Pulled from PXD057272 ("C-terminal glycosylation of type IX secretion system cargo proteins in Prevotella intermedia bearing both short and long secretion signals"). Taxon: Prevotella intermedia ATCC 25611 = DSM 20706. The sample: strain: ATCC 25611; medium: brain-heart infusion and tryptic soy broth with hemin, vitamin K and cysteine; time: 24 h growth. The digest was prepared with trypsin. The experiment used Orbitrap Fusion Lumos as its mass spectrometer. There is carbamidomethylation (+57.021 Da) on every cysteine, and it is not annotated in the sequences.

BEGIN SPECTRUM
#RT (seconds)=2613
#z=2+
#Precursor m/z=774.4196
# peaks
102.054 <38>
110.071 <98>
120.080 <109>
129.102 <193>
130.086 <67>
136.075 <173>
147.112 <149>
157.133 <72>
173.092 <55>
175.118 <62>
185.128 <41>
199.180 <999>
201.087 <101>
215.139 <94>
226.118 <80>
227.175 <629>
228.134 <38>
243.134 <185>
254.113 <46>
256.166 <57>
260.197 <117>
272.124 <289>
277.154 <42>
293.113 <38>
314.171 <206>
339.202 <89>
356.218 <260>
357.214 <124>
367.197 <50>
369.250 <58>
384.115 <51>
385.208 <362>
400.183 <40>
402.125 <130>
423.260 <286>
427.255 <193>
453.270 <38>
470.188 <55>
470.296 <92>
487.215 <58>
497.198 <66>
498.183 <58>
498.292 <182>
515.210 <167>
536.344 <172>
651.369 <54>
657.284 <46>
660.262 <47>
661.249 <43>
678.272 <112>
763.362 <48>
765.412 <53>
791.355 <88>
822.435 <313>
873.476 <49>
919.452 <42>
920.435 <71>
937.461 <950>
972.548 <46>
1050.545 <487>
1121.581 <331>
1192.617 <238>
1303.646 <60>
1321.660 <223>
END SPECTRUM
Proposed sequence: IIEAAIDGNDIYLK
Estimated confidence: 50%
Lower-ranked matches: IIEAALDGNDIYLK [50%]
These differ only by I and L, which have the same mass.
Peaks accounted for, taking the likeliest candidate: 102.054 is immonium E | 129.102 is y(1)-H2O | 130.086 is y(1)-NH3 | 136.075 is immonium Y | 147.112 is y(1) | 157.133 is int(AI-CO) | 173.092 is int(EA-CO) | 185.128 is int(AI) | 199.180 is a(2) | 201.087 is int(EA) | 215.139 is int(IE-CO) | 227.175 is b(2) | 243.134 is int(IE) | 254.113 is int(EAA-H2O) | 256.166 is int(AAI) | 260.197 is y(2) | 272.124 is int(EAA) | 277.154 is int(IY) | 314.171 is int(IEA) | 356.218 is b(3) | 385.208 is int(IEAA) | 400.183 is int(IDGN) | 402.125 is int(DGND) | 423.260 is y(3) | 427.255 is b(4) | 470.296 is a(5) | 498.292 is b(5) | 536.344 is y(4) | 651.369 is y(5) | 765.412 is y(6) | 822.435 is y(7) | 919.452 is y(8)-H2O | 920.435 is y(8)-NH3 | 937.461 is y(8) | 1050.545 is y(9) | 1121.581 is y(10) | 1192.617 is y(11) | 1303.646 is y(12)-H2O | 1321.660 is y(12)